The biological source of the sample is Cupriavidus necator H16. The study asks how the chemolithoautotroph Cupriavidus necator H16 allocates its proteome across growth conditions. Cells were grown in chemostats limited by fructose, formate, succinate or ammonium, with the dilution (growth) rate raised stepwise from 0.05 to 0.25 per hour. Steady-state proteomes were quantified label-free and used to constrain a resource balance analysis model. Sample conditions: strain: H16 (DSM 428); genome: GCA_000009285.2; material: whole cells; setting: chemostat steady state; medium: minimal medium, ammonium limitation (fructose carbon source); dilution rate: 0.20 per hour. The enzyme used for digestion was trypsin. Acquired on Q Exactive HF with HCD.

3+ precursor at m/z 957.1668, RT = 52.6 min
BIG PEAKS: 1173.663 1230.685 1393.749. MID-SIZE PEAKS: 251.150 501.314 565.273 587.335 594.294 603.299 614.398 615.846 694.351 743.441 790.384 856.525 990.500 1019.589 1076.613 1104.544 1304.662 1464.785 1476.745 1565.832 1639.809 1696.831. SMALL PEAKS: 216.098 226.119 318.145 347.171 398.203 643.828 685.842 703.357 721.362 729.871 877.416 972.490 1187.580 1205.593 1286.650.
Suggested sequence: LHADQPQSLNTVTAYGPGYIEINLVR (confidence 0.99)
Modified residues: none; Chemical formula: C128H201N35O40; Precursor mass error: +0.5 ppm; Observed mass: 2868.479 Da; Stretches of unproven order: L1-H2, A3-Q5, P6-Q7, N23-R26
Ions assigned: 501.31 [y4], 614.40 [y5], 743.44 [y6], 856.53 [y7], 1019.59 [y8], 1076.61 [y9], 1173.66 [y10], 587.34 [y10^2], 1230.69 [y11], 615.85 [y11^2], 1393.75 [y12], 1464.79 [y13], 1565.83 [y14], 251.15 [b2], 565.27 [b5], 790.38 [b7], 877.42 [b8], 990.50 [b9], 1104.54 [b10], 1205.59 [b11], 603.30 [b11^2], 1304.66 [b12], 703.36 [b13^2], 1476.75 [b14], 1639.81 [b15], 1696.83 [b16], 972.49 [b9-18], 1187.58 [b11-18], 594.29 [b11-18^2], 1286.65 [b12-18], 643.83 [b12-18^2], 694.35 [b13-18^2], 729.87 [b14-18^2], 216.10 [QS internal], 226.12 [QP internal], 318.15 [YGP internal]